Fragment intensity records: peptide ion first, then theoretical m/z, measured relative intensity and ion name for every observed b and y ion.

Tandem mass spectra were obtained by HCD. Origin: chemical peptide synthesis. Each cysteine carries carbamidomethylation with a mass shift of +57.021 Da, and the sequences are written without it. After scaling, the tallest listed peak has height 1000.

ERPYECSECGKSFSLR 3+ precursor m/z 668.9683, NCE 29
• 175.119;190 y1
• 286.151;310 b2
• 338.158;50 b5(2+)
• 369.219;80 y6(2+)
• 375.235;130 y3
• 397.730;80 y7(2+)
• 418.174;40 b6(2+)
• 461.690;30 b7(2+)
• 477.745;480 y8(2+)
• 522.303;270 y4
• 526.211;60 b8(2+)
• 542.266;50 y9(2+)
• 546.267;80 b4
• 585.782;70 y10(2+)
• 609.336;1000 y5
• 665.798;190 y11(2+)
• 675.310;340 b5
• 698.785;50 b11(2+)
• 730.319;70 y12(2+)
• 737.430;200 y6
• 742.301;90 b12(2+)
• 794.452;540 y7
• 811.851;60 y13(2+)
• 835.340;180 b6
• 860.377;560 y14(2+)
• 915.893;60 b15(2+)
• 922.372;200 b7
• 954.483;420 y8
• 1051.415;480 b8
• 1083.525;100 y9
• 1170.557;80 y10
• 1211.446;130 b9
• 1268.467;180 b10
• 1330.588;30 y11

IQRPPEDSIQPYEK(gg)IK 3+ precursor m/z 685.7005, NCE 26
• 147.113;30 y1
• 242.150;50 b2
• 398.251;50 b3
• 418.717;20 b7(2+)
• 446.250;290 y6(2+)
• 462.233;140 b8(2+)
• 502.335;20 y3
• 510.280;60 y7(2+)
• 518.775;110 b9(2+)
• 582.804;250 b10(2+)
• 631.377;50 y4
• 721.399;30 b6
• 794.441;60 y5
• 829.425;30 y13(2+)
• 836.426;70 b7
• 891.493;1000 y6
• 907.476;30 y14(2+)
• 923.458;310 b8
• 954.994;10 b15(2+)
• 971.505;20 y15(2+)
• 1019.552;100 y7
• 1036.542;280 b9
• 1164.601;150 b10

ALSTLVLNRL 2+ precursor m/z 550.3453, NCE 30
• 132.102;90 y1
• 185.128;460 b2
• 272.160;100 b3
• 288.203;40 y2
• 364.245;30 y6(2+)
• 373.208;90 b4
• 402.246;300 y3
• 486.292;50 b5
• 515.330;650 y4
• 585.361;20 b6
• 614.398;1000 y5
• 727.482;400 y6
• 828.530;270 y7
• 915.562;790 y8

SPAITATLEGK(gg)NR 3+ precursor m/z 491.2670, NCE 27
• 175.119;40 y1
• 185.092;190 b2
• 256.129;240 b3
• 266.154;50 y3(2+)
• 289.162;120 y2
• 294.664;110 y4(2+)
• 359.186;60 y5(2+)
• 369.213;180 b4
• 415.728;100 y6(2+)
• 466.251;90 y7(2+)
• 470.261;70 b5
• 501.770;40 y8(2+)
• 531.300;130 y3
• 541.298;110 b6
• 552.294;150 y9(2+)
• 588.321;1000 y4
• 608.836;70 y10(2+)
• 642.346;240 b7
• 644.354;100 y11(2+)
• 692.881;40 y12(2+)
• 717.364;820 y5
• 755.430;50 b8
• 830.448;180 y6
• 884.472;10 b9
• 931.496;100 y7
• 1002.533;50 y8
• 1103.580;40 y9

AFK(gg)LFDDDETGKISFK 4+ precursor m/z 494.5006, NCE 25
• 147.113;30 y1
• 219.113;90 b2
• 231.129;50 b3(2+)
• 287.671;20 b4(2+)
• 294.181;20 y2
• 361.205;20 b5(2+)
• 381.213;40 y3
• 390.734;30 y7(2+)
• 418.719;10 b6(2+)
• 418.866;20 y11(3+)
• 455.256;30 y8(2+)
• 461.251;180 b3
• 467.889;90 y12(3+)
• 494.297;90 y4
• 505.584;20 y13(3+)
• 512.769;130 y9(2+)
• 561.274;20 b14(3+)
• 570.283;280 y10(2+)
• 574.335;170 b4
• 586.297;390 y14(3+)
• 622.392;10 y5
• 627.796;1000 y11(2+)
• 635.319;130 y15(3+)
• 679.414;40 y6
• 701.330;540 y12(2+)
• 721.403;20 b5
• 757.872;120 y13(2+)
• 780.461;50 y7
• 909.504;10 y8

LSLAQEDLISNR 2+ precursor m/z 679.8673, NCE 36
• 175.119;280 y1
• 201.123;770 b2
• 289.162;120 y2
• 314.207;210 b3
• 376.194;810 y3
• 385.245;100 b4
• 487.749;10 y8(2+)
• 489.278;490 y4
• 513.303;20 b5
• 602.362;950 y5
• 642.346;20 b6
• 717.389;730 y6
• 757.373;30 b7
• 846.432;950 y7
• 974.490;870 y8
• 1045.527;1000 y9
• 1158.611;200 y10
• 1245.643;150 y11

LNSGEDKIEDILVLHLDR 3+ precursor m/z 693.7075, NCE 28
• 175.119;205 y1
• 228.134;343 b2
• 270.648;192 y4(2+)
• 290.146;96 y2
• 315.166;41 b3
• 327.190;260 y5(2+)
• 376.724;233 y6(2+)
• 403.230;219 y3
• 433.266;192 y7(2+)
• 489.808;205 y8(2+)
• 540.289;849 y4
• 547.322;27 y9(2+)
• 551.257;329 b10(2+)
• 607.799;384 b11(2+)
• 611.843;55 y10(2+)
• 653.373;891 y5
• 664.341;343 b12(2+)
• 668.385;41 y11(2+)
• 713.875;123 b13(2+)
• 732.433;123 y12(2+)
• 744.352;41 b7
• 752.441;699 y6
• 789.946;137 y13(2+)
• 838.946;110 b15(2+)
• 854.467;41 y14(2+)
• 857.436;178 b8
• 865.525;315 y7
• 882.978;260 y15(2+)
• 926.494;1000 y16(2+)
• 953.002;123 b17(2+)
• 983.516;356 y17(2+)
• 986.479;55 b9
• 1093.636;41 y9
• 1101.506;438 b10
• 1214.590;288 b11
• 1222.679;96 y10
• 1327.674;164 b12
• 1426.742;41 b13

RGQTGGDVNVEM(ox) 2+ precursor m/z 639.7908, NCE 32
• 166.053;800 y1
• 295.096;300 y2
• 336.657;40 b7(2+)
• 342.188;40 b3
• 386.191;40 b8(2+)
• 394.164;70 y3
• 443.212;80 b9(2+)
• 492.746;130 b10(2+)
• 500.258;40 b5
• 557.279;50 b6
• 672.306;770 b7
• 771.374;350 b8
• 885.417;1000 b9
• 984.486;540 b10
• 1113.528;490 b11

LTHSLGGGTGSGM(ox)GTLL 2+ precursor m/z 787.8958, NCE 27
• 132.102;133 y1
• 215.139;133 b2
• 245.186;533 y2
• 352.198;133 b3
• 439.230;133 b4
• 513.254;200 b12(2+)
• 552.314;333 b5
• 586.772;400 b13(2+)
• 615.283;400 b14(2+)
• 665.806;1000 b15(2+)
• 722.348;533 b16(2+)
• 723.378;467 b8
• 824.426;267 b9
• 881.448;200 b10
• 968.480;333 b11
• 1025.501;267 b12
• 1172.536;200 b13
• 1330.606;400 b15

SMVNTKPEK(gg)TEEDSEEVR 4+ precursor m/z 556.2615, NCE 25
• 175.119;40 y1
• 219.080;330 b2
• 274.187;100 y2
• 318.148;40 b3
• 403.230;150 y3
• 532.273;130 y4
• 597.618;50 y14(3+)
• 619.305;160 y5
• 635.633;370 y15(3+)
• 668.305;50 y10(2+)
• 668.655;1000 y16(3+)
• 712.336;90 y17(3+)
• 734.332;150 y6
• 781.352;250 y12(2+)
• 845.400;80 y13(2+)
• 845.883;30 b14(2+)
• 863.374;160 y7
• 895.924;190 y14(2+)
• 952.945;120 y15(2+)
• 992.417;70 y8
• 1093.464;30 y9

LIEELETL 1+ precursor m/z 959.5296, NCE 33
• 132.102;60 y1
• 227.175;600 b2
• 233.150;180 y2
• 356.218;570 b3
• 362.192;20 y3
• 475.276;20 y4
• 485.261;1000 b4
• 598.345;160 b5
• 828.435;50 b7

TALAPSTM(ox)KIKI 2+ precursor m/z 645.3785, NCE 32
• 132.102;20 y1
• 173.092;880 b2
• 260.197;160 y2
• 286.176;1000 b3
• 357.213;160 b4
• 373.281;20 y3
• 418.749;10 y7(2+)
• 467.276;520 y8(2+)
• 501.376;60 y4
• 502.794;150 y9(2+)
• 559.336;40 y10(2+)
• 594.855;10 y11(2+)
• 648.411;30 y5
• 749.459;50 y6
• 836.491;120 y7
• 933.544;950 y8
• 1004.581;250 y9
• 1030.560;30 b10
• 1117.665;80 y10

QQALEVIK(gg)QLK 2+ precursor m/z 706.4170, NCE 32
• 147.113;200 y1
• 257.124;270 b2
• 260.197;150 y2
• 328.162;190 b3
• 388.255;200 y3
• 441.246;40 b4
• 578.358;60 y9(2+)
• 630.393;520 y4
• 743.477;720 y5
• 842.546;800 y6
• 971.588;1000 y7
• 1084.672;510 y8
• 1155.710;700 y9